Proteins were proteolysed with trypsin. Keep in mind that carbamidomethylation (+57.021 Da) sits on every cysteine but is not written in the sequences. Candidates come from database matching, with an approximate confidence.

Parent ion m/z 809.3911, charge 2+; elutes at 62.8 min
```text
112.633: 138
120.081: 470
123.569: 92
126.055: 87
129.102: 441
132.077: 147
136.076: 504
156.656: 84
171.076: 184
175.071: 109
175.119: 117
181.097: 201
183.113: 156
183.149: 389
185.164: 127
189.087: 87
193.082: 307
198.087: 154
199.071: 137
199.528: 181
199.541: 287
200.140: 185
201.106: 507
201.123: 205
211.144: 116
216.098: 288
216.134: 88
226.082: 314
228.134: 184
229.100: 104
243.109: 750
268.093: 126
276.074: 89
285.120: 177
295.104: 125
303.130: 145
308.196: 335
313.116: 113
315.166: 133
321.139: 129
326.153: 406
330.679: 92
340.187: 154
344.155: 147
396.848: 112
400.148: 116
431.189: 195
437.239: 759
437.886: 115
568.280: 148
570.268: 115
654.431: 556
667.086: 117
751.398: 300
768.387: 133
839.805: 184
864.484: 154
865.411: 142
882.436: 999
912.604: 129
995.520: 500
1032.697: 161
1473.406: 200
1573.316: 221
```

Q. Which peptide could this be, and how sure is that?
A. MPPLESLNLSTNQSS (99%)

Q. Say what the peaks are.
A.
175.07 → y2-H2O
193.08 → y2
201.11 → a2
229.10 → b2
303.13 → y3-H2O
308.20 → int. PPL
315.17 → int. SLN
321.14 → y3
326.15 → b3
340.19 → int. PLE
344.16 → int. TNQ
431.19 → int. STNQ
437.24 → int. PPLE
568.28 → b5
768.39 → b7
865.41 → b8-NH3
882.44 → b8
995.52 → b9

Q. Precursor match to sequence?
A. That is an error of -2.4 ppm, since the calculated m/z is 809.3931.